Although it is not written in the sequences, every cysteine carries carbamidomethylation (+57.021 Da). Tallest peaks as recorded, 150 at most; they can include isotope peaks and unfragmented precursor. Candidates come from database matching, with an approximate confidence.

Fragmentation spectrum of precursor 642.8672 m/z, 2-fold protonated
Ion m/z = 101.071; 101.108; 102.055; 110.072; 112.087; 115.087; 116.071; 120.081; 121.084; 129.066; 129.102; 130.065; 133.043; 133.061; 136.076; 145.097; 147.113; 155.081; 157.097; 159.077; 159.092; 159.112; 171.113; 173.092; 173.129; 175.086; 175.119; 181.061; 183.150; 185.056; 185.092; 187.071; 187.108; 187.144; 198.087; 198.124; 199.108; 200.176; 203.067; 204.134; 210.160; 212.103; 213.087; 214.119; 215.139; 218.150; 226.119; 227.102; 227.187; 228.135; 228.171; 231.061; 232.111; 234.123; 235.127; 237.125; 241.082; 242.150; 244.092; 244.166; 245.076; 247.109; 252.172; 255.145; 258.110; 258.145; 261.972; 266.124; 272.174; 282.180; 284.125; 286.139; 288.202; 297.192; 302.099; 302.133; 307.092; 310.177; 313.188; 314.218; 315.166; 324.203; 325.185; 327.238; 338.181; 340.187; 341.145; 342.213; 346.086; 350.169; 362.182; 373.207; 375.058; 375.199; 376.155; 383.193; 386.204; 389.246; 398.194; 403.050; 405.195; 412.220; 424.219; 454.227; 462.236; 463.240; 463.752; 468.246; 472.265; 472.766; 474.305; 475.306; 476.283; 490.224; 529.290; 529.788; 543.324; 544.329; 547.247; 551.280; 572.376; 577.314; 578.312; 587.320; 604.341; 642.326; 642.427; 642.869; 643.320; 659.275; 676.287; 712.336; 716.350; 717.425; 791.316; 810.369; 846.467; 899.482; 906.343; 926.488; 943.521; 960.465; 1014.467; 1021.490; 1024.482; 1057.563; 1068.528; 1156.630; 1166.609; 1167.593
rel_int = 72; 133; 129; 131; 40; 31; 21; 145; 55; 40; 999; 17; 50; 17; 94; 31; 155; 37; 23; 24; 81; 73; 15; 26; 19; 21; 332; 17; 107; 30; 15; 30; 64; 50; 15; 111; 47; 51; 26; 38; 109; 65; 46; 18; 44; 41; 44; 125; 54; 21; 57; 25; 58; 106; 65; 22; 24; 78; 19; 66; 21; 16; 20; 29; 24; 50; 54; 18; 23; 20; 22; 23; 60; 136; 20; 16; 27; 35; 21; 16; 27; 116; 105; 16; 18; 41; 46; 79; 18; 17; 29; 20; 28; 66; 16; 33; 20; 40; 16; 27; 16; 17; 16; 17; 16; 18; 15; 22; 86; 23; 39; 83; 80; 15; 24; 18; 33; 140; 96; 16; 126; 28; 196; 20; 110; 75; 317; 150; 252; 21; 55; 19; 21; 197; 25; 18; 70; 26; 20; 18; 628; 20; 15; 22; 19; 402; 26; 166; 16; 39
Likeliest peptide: KVNPEIQSTLR
Certainty: near certain, 99%
Intensity explained: 35%
Cleavages seen: 10 of 10
Protein: Caspase-14 (CASP14, A0A8C0PRY4)
Protein positions: 226-236
Precursor neutral mass: 1283.720 Da
Residues the ladder does not order: none
Assigned peaks: 101.071 = imm(Q), 101.108 = a1, 102.055 = imm(E), 112.087 = imm(R-17), 175.119 = y1, 200.176 = a2, 210.160 = b2-18, 228.171 = b2, 288.202 = y2, 314.218 = a3, 324.203 = b3-18, 325.185 = b3-17, 340.187 = int. PEI, 341.145 = int. NPE, 342.213 = b3, 389.246 = y3, 454.227 = int. NPEI, 463.752 = y8-17^2, 468.246 = int. PEIQ, 472.265 = y8^2, 472.766 = y8^2 M+1, 476.283 = y4, 529.290 = y9^2, 529.788 = y9^2 M+1, 551.280 = b5-17, 587.320 = y5-17, 604.341 = y5, 642.869 = parent^2, 717.425 = y6, 846.467 = y7, 926.488 = y8-17, 943.521 = y8, 1057.563 = y9, 1156.630 = y10

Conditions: Organism: Canis lupus familiaris. Sample details: strain: adipose-derived mesenchymal stem cells; material: secretome (conditioned culture medium); health: healthy donor; medium: serum-free DMEM low glucose, 48 h; extract: TCA/deoxycholate protein precipitation, trypsin digest. Cleavage enzyme: trypsin. Source instrument: Q Exactive Plus.